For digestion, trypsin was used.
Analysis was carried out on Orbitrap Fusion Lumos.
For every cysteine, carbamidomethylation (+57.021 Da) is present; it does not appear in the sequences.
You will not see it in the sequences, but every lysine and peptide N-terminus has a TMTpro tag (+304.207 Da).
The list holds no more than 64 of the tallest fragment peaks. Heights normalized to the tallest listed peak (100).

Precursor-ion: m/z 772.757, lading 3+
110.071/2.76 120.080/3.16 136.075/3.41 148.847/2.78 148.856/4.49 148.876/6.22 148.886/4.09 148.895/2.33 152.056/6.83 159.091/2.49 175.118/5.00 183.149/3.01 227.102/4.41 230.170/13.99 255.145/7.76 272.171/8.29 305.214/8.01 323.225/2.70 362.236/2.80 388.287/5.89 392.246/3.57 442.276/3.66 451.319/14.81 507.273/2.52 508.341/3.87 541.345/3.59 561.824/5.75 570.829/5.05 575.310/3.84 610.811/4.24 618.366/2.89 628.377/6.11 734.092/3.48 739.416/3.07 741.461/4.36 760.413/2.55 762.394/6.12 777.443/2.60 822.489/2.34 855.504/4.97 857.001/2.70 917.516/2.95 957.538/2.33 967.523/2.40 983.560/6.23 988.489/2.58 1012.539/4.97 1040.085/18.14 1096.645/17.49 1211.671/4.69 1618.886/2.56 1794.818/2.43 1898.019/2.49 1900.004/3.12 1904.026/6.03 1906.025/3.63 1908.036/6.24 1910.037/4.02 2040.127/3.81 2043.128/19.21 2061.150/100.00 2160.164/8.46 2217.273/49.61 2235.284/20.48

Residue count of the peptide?
15 amino acid residues.

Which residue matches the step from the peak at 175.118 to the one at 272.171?
The spacing comes out at 97.053. That corresponds to proline (P), residue mass 97.053.

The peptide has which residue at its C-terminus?
Arginine, R.

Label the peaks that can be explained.
175.118: y1, 255.145: y2-17, 272.171: y2, 305.214: whole tag, 392.246: b1, 442.276: y4, 541.345: y5, 561.824: b5-98(2+), 575.310: b3-98, 610.811: b5(2+), 618.366: b6-98(2+), 628.377: y6, 739.416: b8-98(2+), 741.461: y7, 822.489: y12(2+), 855.504: y8, 857.001: y13-98(2+), 917.516: b12-98(2+), 983.560: y9, 1096.645: y10, 1211.671: y11

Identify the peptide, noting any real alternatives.
SNS(ph)KDIQNLSVGLPR
Probability: 0.98

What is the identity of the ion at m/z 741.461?
The identity of the m/z 741.461 peak is y7: the last 7 residues (LSVGLPR), charge 1+.